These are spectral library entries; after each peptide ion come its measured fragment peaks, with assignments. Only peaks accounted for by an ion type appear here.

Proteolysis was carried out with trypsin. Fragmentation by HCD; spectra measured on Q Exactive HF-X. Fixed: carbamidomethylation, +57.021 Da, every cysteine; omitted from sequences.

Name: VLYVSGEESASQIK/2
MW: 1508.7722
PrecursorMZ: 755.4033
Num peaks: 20
129.104 72 y1-H2O
136.078 560 Imm-Y
147.115 115 y1
185.167 512 a2
213.163 793 b2
235.147 369 YV-CO internal
263.143 162 YV internal
277.158 90 LY internal
332.167 123 YVS-H2O internal
350.176 59 YVS internal
376.228 596 b3
447.304 67 a4
475.296 170 b4
633.366 104 y6
762.407 129 y7
891.456 84 y8
948.475 385 y9
1035.508 999 b10
1134.578 371 y11
1297.645 276 y12
Confidence: firm

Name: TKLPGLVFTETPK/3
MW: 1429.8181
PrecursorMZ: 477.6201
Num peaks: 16
120.083 999 Imm-F
129.104 549 y1-H2O
147.115 341 y1
230.153 167 b2
244.169 724 y2
268.169 150 LPG internal
345.218 188 y3
474.260 176 y4
497.315 299 b5
575.308 629 y5
592.390 150 b6-H2O
610.401 858 b6
704.369 253 y6-H2O
709.472 202 b7
722.381 995 y6
821.449 126 y7
Confidence: firm